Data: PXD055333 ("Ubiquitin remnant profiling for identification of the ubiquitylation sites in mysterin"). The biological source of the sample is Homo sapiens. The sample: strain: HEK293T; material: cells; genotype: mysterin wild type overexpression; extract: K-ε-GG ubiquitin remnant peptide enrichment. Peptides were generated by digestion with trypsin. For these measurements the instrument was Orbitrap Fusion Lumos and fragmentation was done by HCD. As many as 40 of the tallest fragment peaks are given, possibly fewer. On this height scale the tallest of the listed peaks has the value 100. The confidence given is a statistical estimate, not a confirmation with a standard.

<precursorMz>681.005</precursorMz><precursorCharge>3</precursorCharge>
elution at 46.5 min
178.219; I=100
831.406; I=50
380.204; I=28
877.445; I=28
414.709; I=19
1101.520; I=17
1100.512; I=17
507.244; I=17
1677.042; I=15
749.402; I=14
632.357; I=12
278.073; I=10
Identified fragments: 632.36 = y5, 507.24 = y8++ +HED, 1100.51 = y9 +S, 831.41 = y14++, 380.20 = b2 +HK(+114.04), 414.71 = b6++, 1101.52 = y9 isotope
Shortlist:
1) HK(+114.04)PHDVISHEDGTLWR | very likely
Modified residues: a diglycine remnant of ubiquitin on K2; Elemental formula: C89H133N29O27; Calculated monoisotopic mass: 2039.9926 Da; Matched intensity: 49%; Source protein: Nucleoporin NUP188 (NUP188, Q5SRE5); Location: 480-495; Species: Homo sapiens; Measured neutral mass: 2039.993 Da; Stretches of unproven order: H1-K2, P3-V6, H9-D11, G12-R16